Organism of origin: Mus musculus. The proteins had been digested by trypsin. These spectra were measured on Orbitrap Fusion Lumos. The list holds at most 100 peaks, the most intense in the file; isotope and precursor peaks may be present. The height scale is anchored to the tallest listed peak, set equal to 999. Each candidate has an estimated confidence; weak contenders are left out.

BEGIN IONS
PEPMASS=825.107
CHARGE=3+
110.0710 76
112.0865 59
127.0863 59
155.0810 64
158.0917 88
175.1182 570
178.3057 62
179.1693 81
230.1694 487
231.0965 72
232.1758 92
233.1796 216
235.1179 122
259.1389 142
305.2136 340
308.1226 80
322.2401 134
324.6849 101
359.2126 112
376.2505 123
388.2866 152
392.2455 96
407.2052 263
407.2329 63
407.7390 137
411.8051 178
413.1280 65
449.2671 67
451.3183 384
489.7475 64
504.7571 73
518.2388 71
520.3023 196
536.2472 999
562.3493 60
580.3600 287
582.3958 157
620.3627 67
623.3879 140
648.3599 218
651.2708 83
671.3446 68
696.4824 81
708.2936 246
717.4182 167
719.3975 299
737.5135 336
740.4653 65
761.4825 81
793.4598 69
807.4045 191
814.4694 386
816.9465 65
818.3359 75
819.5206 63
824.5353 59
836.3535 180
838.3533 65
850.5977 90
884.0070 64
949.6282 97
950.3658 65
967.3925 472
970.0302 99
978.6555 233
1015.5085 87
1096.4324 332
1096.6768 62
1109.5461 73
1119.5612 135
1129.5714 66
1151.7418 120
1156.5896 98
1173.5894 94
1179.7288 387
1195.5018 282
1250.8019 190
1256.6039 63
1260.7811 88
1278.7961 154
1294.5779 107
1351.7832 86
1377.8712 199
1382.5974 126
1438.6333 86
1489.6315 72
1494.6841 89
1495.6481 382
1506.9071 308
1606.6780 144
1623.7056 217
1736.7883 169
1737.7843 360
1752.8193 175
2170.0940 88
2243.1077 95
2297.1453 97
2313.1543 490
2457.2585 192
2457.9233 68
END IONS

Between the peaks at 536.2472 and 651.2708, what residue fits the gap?
The separation is 115.0236, consistent with aspartate (D) at residue mass 115.0269.

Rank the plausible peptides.
[+304.2071]-K[+304.2071]IQGGSVVEMQGDEMTR (0.99)

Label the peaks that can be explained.
112.09 → R-NH3 immonium
158.09 → y1-NH3
175.12 → y1
259.14 → y2-NH3
305.21 → whole tag
407.21 → y3
518.24 → y4-H2O
536.25 → y4
651.27 → y5
708.29 → y6
737.51 → b1
818.34 → y7-H2O
836.35 → y7
850.60 → b2
950.37 → y8-NH3
967.39 → y8
978.66 → b3
1096.43 → y9
1151.74 → a6
1179.73 → b6
1195.50 → y10
1250.80 → a7
1260.78 → b7-H2O
1278.80 → b7
1294.58 → y11
1377.87 → b8
1438.63 → y13
1495.65 → y14
1506.91 → b9
1606.68 → y15-NH3
1623.71 → y15
1736.79 → y16

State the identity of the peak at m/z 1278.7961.
m/z: 1278.7961 | Ion: b7 | Description: the first 7 residues (KIQGGSV), charge 1+

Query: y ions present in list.
y1, y3, y4, y5, y6, y7, y8, y9, y10, y11, y13, y14, y15 and y16.

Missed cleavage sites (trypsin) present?
The chain stayed uncut after K1, which makes 1.